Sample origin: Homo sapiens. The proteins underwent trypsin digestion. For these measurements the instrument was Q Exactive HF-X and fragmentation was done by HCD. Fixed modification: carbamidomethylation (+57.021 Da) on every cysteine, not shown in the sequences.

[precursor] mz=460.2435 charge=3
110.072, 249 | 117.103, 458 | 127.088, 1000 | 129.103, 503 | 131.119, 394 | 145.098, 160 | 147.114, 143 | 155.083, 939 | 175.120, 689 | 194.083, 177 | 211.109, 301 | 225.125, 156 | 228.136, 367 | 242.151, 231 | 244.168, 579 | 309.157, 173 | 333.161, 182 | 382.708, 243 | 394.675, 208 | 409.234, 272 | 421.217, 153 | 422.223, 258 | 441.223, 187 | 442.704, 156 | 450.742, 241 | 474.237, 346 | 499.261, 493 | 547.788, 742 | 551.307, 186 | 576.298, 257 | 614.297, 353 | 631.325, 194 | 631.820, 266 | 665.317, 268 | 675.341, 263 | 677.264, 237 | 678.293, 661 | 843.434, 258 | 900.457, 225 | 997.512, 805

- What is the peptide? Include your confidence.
  VQGPPGPAGEEGKR (99%)

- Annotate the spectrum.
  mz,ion
175.12,y1
675.34,y6
843.43,y8
422.22,y8++
900.46,y9
997.51,y10
499.26,y10++
547.79,y11++
576.30,y12++
228.14,b2
631.33,y13-H2O++
631.82,y13-NH3++
211.11,b2-NH3
309.16,int GPPG